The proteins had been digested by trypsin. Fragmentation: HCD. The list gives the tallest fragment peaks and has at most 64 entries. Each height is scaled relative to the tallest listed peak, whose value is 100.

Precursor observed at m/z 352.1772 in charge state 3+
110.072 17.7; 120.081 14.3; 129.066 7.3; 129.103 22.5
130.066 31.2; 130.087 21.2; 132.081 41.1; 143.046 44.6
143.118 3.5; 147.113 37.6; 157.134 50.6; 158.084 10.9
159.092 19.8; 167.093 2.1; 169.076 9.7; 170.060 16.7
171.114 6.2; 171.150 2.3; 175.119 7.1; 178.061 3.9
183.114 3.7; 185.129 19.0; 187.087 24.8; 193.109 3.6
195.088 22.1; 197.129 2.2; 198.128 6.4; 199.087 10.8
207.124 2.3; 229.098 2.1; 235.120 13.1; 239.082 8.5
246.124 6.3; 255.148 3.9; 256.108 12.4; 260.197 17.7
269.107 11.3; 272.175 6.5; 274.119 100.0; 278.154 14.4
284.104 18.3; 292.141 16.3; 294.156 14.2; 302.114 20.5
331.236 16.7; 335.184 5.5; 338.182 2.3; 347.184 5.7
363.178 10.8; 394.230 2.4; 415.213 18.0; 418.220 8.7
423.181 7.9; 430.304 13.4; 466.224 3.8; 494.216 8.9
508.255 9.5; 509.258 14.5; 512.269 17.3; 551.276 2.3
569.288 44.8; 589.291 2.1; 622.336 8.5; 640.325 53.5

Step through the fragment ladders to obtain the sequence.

With m/z 352.1772 and charge 3+, the precursor has a neutral mass of 1053.510 Da.

The y series is read from the C-terminus and starts from water plus a proton (19.018):
y1 147.113: +128.095 = K
y2 278.154: +131.041 = M
y3 415.213: +137.059 = H
y4 512.269: +97.056 = P
y5 569.288: +57.019 = G
y6 640.325: +71.037 = A
The whole peptide (MH+) lies 414.19 above the last y ion, matching a gap, left open

That gives (414.19 Da)AGPHMK; these steps do not settle the rest.

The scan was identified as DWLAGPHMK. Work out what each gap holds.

DWL weighs 414.190, for the gap of 414.19.
Peptide mass: 1053.507 Da (calculated).

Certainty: confident
Assignments: 147.113 is y1; 278.154 is y2; 415.213 is y3; 512.269 is y4; 569.288 is y5; 640.325 is y6; 302.114 is b2; 129.103 is y1-H2O; 130.087 is y1-NH3; 284.104 is b2-H2O; 274.119 is a2; 292.141 is GPH internal; 363.178 is AGPH internal; 423.181 is GPHM internal; 110.072 is H immonium; 159.092 is W immonium